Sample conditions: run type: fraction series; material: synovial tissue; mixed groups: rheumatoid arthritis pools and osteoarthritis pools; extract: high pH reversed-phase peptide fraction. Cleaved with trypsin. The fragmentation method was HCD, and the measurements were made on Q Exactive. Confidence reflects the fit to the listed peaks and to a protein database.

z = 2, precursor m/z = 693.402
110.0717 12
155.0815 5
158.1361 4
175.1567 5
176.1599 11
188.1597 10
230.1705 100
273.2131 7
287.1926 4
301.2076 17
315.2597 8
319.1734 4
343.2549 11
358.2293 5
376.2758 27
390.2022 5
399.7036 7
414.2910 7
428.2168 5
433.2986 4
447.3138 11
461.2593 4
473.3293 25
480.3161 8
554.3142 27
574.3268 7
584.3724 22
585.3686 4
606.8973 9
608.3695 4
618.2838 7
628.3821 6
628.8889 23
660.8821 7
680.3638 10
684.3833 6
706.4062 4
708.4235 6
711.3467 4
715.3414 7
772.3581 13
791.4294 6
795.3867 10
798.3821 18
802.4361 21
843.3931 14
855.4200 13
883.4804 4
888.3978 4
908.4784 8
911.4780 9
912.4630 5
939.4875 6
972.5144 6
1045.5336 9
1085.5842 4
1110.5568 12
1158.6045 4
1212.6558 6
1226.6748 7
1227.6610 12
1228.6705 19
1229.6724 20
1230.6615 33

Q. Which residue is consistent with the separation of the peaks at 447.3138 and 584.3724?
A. The difference is 137.0586, which corresponds to histidine (H), residue mass 137.0589.

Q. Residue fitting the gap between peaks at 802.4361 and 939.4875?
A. Taking the difference yields 137.0514, in agreement with histidine (H), residue mass 137.0589.

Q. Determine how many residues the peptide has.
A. It has 8 residues.

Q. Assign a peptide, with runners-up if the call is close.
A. [TMT6plex]-AIC[Carbamidomethyl]LDHAK[TMT6plex]
Conf.: near certain, 99%
Alternatives: n/a

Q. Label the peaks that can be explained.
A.
mz,ion
230.17,intact tag
376.28,y1
584.37,y3
802.44,b5
301.21,b1
110.07,immonium H
447.31,y2
574.33,b3
273.21,a1
414.29,b2
972.51,y6
939.49,b6
Looks chimeric with: [TMT6plex]-IHLDC[Carbamidomethyl]SGK[TMT6plex], 2+, precursor 694.39. Ions: y2 433.30, b2 480.32, y4 680.36, b4 708.42, y5 795.39, y7 1045.53